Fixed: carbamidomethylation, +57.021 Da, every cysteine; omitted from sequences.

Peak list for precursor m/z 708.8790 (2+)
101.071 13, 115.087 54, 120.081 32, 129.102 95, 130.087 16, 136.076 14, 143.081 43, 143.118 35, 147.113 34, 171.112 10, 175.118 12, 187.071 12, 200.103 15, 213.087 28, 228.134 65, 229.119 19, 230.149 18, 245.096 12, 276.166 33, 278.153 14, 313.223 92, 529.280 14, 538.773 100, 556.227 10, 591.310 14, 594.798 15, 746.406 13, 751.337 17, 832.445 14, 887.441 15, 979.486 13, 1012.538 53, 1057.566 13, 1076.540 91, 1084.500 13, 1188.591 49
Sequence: LGGIPM[Oxidation]GAISVETR
Chance of being right: 0.80
Not ruled out: LGGIPM[Oxidation]GSIAVETR (0.15)
More than one sequence is compatible with the scan.
Measured neutral mass: 1415.743 Da
Identified fragments, assuming the first:
- 175.12: y_1
- 276.17: y_2
- 591.31: y_5
- 832.45: y_8
- 979.49: y_9
- 1076.54: y_10
- 538.77: y_10++
- 171.11: b_2
- 228.13: b_3
- 1012.54: b_11
- 143.12: a_2

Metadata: Sample conditions: organism: Thalassiosira pseudonana; strain: CCMP1335; material: whole cells; treatment: zinc added (no cobalt); time: log phase; medium: EDTA-buffered trace metal seawater medium. Cleavage enzyme: trypsin. MS/MS acquired on Q Exactive.